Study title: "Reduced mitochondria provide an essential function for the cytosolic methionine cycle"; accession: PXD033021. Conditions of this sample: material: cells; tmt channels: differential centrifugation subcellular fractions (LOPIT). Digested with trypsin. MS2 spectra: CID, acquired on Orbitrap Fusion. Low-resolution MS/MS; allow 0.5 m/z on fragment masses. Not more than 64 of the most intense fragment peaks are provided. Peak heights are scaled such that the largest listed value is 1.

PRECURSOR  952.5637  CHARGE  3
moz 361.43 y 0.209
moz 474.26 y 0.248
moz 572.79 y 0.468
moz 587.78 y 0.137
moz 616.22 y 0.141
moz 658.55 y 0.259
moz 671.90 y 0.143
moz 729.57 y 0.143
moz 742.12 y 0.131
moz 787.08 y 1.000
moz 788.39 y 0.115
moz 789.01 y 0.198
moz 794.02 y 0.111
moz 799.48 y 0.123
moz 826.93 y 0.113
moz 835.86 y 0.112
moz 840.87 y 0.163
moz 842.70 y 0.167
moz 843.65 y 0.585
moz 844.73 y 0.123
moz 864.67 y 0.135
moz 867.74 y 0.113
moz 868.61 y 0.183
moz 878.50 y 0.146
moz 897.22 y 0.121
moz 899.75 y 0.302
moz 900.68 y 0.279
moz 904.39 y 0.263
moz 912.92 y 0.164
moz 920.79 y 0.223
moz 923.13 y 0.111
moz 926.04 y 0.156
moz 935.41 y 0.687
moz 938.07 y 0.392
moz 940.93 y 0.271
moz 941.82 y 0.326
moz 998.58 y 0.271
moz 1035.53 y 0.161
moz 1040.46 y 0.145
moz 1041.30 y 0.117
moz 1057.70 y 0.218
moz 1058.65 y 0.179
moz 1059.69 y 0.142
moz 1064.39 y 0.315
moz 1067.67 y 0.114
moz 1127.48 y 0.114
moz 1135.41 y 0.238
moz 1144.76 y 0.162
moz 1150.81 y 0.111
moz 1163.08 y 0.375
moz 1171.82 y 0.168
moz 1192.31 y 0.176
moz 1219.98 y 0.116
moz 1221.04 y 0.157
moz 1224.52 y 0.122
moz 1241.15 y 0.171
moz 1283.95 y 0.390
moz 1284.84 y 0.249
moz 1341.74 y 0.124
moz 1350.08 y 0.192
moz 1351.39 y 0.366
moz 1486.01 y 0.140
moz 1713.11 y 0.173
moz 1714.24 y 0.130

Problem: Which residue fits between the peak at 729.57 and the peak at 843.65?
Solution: Delta = 114.08; match: asparagine (N) (residue mass 114.04).

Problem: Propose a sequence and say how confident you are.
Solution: (tmt)-MLIAEK(tmt)PESDLLTLNLGTVALR
Certainty: 0.99

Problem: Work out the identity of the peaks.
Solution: 787.08: b10++, 843.65: y8, 572.79: b6++, 1283.95: y12, 941.82: b13-H2O++, 1064.39: b15++, 658.55: b4, 474.26: b2, 1135.41: y19++, 1057.70: y10, 361.43: b1, 1058.65: y10 isotope, 1144.76: b6, 1035.53: y17++, 729.57: y7, 1486.01: y14, 1341.74: b21++, 844.73: y8 isotope

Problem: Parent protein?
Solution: Uncharacterized protein (PAPYR_4690, A0ABQ8UJJ0), residues 379 to 400.

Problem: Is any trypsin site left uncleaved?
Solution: None present.